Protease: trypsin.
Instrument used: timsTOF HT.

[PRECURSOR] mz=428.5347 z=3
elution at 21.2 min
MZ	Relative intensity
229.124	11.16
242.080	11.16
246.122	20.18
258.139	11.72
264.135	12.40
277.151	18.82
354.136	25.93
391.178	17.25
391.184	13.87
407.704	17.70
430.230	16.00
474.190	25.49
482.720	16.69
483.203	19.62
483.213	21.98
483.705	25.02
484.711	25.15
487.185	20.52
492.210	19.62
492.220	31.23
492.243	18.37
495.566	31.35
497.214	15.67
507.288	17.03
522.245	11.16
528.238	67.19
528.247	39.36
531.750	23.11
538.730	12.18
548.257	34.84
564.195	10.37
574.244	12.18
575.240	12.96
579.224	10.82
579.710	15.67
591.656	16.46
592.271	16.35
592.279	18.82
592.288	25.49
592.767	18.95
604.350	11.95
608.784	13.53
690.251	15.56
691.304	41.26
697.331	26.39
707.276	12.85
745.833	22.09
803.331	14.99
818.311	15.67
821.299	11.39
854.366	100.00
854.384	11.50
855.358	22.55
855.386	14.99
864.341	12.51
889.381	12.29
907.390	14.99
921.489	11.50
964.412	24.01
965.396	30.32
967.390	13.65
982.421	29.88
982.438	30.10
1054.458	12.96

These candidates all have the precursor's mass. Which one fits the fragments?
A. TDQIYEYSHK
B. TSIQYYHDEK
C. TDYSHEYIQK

Pick B, TSIQYYHDEK. Number of matched b and y ions: 0 for A, 7 for B and 0 for C.

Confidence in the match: high, 99%
Peaks accounted for: y3 = 391.184; y4 = 528.238; y5 = 691.304; y6 = 854.366; y7 = 982.421; y8++ = 548.257; b4 = 430.230; y7-H2O = 964.412; y7-NH3 = 965.396; y7-NH3++ = 483.203; int SIQY = 492.243